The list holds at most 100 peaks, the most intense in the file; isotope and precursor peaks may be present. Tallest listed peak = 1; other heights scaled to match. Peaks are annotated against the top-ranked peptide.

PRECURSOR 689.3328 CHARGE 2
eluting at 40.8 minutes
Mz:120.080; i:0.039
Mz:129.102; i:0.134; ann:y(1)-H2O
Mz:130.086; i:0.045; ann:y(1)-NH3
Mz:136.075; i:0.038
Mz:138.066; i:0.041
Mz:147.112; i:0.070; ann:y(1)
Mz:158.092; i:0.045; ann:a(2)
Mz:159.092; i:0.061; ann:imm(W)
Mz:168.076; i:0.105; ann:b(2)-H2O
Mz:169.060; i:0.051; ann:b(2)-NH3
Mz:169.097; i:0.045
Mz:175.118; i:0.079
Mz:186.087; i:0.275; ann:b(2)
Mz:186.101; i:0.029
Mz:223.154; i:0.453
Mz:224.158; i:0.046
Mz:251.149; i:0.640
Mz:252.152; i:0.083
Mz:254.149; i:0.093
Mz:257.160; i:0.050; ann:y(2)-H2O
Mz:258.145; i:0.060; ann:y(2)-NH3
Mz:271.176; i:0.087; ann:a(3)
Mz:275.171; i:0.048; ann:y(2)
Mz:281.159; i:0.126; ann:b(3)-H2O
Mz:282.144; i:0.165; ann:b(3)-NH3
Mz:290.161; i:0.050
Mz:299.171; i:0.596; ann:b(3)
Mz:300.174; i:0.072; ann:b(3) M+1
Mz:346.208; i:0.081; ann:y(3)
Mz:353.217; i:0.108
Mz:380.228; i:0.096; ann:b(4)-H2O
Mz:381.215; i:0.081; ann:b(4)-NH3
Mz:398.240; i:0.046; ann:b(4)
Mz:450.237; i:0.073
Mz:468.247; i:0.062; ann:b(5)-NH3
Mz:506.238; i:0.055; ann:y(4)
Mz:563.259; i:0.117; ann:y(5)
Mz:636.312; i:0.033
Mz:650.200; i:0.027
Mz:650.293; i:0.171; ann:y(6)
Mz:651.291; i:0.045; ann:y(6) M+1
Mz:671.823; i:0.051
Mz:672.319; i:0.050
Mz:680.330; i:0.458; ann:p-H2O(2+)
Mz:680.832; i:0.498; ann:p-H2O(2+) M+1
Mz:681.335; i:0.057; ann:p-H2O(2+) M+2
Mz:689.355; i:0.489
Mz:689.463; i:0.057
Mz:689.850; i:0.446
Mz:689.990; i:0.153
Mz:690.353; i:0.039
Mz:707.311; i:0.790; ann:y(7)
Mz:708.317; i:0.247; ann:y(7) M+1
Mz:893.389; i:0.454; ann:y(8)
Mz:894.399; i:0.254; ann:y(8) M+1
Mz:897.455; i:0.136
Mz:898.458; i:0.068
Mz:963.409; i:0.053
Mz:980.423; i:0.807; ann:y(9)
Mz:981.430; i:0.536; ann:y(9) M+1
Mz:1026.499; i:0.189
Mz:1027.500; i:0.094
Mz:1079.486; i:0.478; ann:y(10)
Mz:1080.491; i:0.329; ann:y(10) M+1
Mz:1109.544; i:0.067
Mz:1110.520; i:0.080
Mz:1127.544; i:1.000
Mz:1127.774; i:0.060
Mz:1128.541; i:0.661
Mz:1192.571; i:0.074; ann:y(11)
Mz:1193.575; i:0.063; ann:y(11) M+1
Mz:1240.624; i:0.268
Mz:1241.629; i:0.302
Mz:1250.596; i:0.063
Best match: QGIVSWGSGC[Carbamidomethyl]AQK
Estimated probability: 99%
Modifications: carbamidomethylation on C10 | Calculated monoisotopic mass: 1376.6507 Da | Error: +0.3 ppm | Cleavages seen: 11 of 12 | Protein: Serine protease 1 (PRSS1, P00760) | Neutral mass: 1376.651 Da | Specificity: one end was not made by the enzyme | Residues the ladder does not order: Q1-G2

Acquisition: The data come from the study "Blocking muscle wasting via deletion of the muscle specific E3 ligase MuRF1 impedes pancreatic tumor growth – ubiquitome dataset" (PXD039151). Species of origin: Mus musculus. Sample conditions: material: tibialis anterior muscle (pooled); extract: diGly (K-ε-GG) ubiquitin remnant peptide enrichment. Proteolysis: trypsin. Run on Orbitrap Fusion Lumos, fragmented with HCD.